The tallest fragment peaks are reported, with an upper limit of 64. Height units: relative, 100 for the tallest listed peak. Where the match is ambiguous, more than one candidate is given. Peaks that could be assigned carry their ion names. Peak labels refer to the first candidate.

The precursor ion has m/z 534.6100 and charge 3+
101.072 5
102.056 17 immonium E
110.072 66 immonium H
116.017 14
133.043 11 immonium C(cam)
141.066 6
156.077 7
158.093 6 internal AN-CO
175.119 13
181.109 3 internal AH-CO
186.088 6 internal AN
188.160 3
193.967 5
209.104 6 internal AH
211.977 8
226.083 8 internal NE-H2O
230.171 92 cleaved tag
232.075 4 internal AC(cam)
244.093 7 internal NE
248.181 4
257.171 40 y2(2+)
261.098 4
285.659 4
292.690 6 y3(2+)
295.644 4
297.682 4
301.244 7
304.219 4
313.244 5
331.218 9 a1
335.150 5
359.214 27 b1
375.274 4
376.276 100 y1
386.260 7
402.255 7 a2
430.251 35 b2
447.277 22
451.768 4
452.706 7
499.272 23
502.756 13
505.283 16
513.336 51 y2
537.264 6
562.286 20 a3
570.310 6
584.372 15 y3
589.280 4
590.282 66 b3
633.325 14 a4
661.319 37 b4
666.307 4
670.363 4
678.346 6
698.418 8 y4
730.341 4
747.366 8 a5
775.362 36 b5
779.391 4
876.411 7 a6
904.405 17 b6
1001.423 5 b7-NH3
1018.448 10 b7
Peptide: (tmt)-EAC(cam)ANENAHK(tmt) - secure
Modifications: a TMT 6/10/11-plex tag on the N-terminus, carbamidomethylation on C3 and a TMT 6/10/11-plex tag on K10
Monoisotopic mass: 1600.8033 Da
Precursor error: +3.0 ppm
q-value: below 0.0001
Species: Mus musculus

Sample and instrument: The sample under study is from Mus musculus. Sample details: material: skeletal muscle. Proteins were subjected to digestion with trypsin. Instrument for these spectra: Q Exactive HF.